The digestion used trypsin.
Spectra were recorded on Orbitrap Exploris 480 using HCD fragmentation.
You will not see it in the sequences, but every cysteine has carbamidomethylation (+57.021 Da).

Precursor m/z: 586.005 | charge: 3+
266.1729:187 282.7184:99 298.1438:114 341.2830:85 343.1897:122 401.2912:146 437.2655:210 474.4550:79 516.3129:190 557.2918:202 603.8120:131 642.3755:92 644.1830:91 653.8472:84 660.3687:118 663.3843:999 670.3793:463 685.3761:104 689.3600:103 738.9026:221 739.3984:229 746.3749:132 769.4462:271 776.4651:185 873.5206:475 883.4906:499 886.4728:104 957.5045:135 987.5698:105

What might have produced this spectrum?
1) KLADEIVNPIFDLIR | 0.99

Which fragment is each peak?
663.3843 y5; 883.4906 b8; 873.5206 y7; 670.3793 b6; 769.4462 b7; 437.2655 y7++; 557.2918 b5; 516.3129 y4; 776.4651 y6; 401.2912 y3; 987.5698 y8

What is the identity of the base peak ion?
m/z 663.3843 is labelled y5, which refers to the last 5 residues (FDLIR), charge 1+.

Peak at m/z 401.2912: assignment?
m/z 401.2912 is y3: the last 3 residues (LIR), charge 1+.

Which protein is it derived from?
D-lysine 5,6-aminomutase subunit alpha (BHS09_21640, A0AAE6KTP2), residues 16 to 30; number of other genes with the same peptide: 1.